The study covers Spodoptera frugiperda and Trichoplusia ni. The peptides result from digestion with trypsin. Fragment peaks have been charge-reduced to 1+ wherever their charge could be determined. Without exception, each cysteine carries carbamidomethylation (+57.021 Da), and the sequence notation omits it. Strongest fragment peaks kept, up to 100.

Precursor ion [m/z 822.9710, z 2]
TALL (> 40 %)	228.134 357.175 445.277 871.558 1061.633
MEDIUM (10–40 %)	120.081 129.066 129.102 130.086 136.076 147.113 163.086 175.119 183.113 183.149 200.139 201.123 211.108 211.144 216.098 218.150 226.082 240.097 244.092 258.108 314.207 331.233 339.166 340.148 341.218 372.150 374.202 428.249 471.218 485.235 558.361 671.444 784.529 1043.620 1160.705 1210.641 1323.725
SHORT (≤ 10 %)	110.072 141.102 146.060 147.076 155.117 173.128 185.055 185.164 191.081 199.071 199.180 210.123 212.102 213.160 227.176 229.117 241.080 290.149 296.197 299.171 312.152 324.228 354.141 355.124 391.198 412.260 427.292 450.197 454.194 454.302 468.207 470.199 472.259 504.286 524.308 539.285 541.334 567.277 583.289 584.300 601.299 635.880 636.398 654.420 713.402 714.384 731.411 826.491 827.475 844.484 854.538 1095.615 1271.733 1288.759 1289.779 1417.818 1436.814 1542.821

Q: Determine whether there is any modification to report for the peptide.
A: Yes, the peptide carries oxidation to kynurenine on W6.

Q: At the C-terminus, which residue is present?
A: Lysine [K].

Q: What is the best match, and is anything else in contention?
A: INEQVW[+3.9949]SLLLNLAK
Posterior probability: 90%

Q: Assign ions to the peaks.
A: y1-H2O 129.102; y1-NH3 130.086; y1 147.113; LL-CO internal 199.180; a2 200.139; y2-NH3 201.123; b2-H2O 210.123; b2-NH3 211.108; NE-CO internal 216.098; y2 218.150; NE-H2O internal 226.082; LL internal 227.176; b2 228.134; EQ-H2O internal 240.097; NE internal 244.092; EQ internal 258.108; VW[+3.9949] internal 290.149; NLA internal 299.171; y3-NH3 314.207; y3 331.233; b3-H2O 339.166; b3-NH3 340.148; LLN internal 341.218; NEQ-H2O internal 354.141; b3 357.175; NEQ internal 372.150; W[+3.9949]SL internal 391.198; SLLL internal 427.292; y4-NH3 428.249; y4 445.277; LLLN internal 454.302; b4-NH3 468.207; NEQV internal 471.218; b4 485.235; y5-NH3 541.334; y5 558.361; b5-NH3 567.277; b5 584.300; y11-H2O++ 635.880; y6-NH3 654.420; y6 671.444; y7 784.529; y8-NH3 854.538; y8 871.558; y9-H2O 1043.620; y9 1061.633; y10 1160.705; y11-NH3 1271.733; y11 1288.759

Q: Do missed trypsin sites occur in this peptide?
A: It has none.

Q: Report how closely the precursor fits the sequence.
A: Theoretical m/z = 822.9696, thus error = +1.7 ppm.

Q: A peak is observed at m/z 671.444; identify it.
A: Peak at m/z 671.444, assigned y6: the last 6 residues (LLNLAK), charge 1+.

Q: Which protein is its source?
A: Glucose-6-phosphate isomerase (SFRICE_020782, A0A2H1W7Y5, Spodoptera frugiperda), residues 92 to 105; the same sequence is also encoded elsewhere (other genes: 2).